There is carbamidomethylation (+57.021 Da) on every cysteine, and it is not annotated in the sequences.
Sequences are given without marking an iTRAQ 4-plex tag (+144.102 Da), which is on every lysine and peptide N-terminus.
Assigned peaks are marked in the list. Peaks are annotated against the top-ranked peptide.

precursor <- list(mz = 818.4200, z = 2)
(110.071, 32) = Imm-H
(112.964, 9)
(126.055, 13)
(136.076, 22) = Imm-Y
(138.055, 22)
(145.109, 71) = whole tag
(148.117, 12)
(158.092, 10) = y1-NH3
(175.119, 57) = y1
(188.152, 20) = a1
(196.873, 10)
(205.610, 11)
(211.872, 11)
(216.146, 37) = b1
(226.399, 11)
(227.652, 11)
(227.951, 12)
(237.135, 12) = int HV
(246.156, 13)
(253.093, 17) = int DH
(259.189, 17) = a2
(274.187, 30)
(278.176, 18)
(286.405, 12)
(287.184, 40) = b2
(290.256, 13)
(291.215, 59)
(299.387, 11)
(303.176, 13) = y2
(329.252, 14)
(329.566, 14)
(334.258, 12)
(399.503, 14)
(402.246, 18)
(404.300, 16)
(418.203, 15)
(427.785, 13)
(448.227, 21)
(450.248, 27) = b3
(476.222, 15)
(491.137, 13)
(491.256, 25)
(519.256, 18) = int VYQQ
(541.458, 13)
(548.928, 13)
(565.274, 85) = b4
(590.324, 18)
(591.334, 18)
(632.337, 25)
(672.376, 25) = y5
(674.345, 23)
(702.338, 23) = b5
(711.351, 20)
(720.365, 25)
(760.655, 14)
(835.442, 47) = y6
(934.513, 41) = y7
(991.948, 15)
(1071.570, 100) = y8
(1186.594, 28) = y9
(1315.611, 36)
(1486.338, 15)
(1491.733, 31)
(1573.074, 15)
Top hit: AAYDHVYQQLQR, firm, 99%
Modifications: only the fixed ones
Molecular formula: C70[13C]3H110N21[15N]O21
Precursor mass error: -2.0 ppm
Matched intensity: 50%
Bonds covered: 9 of 11
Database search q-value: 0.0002
From protein: Coiled-coil domain-containing protein 63 (Ccdc63, Q8CDV6)
Protein's organism: Mus musculus
Observed mass: 1634.825 Da
Order taken from the database: Q8-L10

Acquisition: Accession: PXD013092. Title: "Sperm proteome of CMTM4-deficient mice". In terms of species, the sample is from Mus musculus. Experimental condition: material: sperm; itraq mix: Cmtm4 knockout and wild type. Digestion: trypsin. Mass spectrometer: Q Exactive.